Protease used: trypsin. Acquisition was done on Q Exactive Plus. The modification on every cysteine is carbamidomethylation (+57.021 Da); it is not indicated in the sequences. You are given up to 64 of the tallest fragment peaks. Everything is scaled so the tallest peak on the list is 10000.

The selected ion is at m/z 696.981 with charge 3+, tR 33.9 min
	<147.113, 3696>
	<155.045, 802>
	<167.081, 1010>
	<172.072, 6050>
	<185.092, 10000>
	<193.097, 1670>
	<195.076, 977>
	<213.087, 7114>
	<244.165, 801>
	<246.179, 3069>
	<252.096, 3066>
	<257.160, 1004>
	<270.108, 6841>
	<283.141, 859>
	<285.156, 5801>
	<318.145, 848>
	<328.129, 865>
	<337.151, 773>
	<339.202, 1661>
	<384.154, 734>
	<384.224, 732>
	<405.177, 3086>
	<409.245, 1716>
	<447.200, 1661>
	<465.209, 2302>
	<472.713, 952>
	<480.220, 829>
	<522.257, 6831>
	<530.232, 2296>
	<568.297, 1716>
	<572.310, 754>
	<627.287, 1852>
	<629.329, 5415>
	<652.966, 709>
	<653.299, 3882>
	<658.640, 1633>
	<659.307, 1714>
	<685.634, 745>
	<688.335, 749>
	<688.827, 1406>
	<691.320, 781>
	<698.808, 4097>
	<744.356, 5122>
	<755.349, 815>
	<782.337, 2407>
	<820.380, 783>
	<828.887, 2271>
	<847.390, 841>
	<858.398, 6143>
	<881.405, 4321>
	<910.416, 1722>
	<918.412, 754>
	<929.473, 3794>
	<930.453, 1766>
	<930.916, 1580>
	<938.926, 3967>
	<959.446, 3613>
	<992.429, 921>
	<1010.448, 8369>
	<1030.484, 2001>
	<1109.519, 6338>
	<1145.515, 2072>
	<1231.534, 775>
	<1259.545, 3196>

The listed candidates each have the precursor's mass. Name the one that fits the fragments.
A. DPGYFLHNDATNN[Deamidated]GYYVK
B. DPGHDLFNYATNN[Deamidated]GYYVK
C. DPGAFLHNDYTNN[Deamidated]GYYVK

It is A, DPGYFLHNDATNN[Deamidated]GYYVK. Count of matched b and y ions: 21 for A, 18 for B and 14 for C.

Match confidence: secure
Peak annotations:
ion	m/z
y1	147.113
a2	185.092
b2-H2O	195.076
b2	213.087
y2	246.179
b3-H2O	252.096
b3	270.108
internal-PGY	318.145
internal-GYY	384.154
y3	409.245
internal-PGYF	465.209
b8++	472.713
internal-LHND	480.220
b9++	530.232
y4	572.310
y5	629.329
y17+++	658.640
y12++	698.808
y6	744.356
y13++	755.349
y14-NH3++	820.380
y14++	828.887
y7	858.398
y15++	910.416
y16++	938.926
y8	959.446
y9	1030.484
y10	1145.515
b11	1231.534
y11	1259.545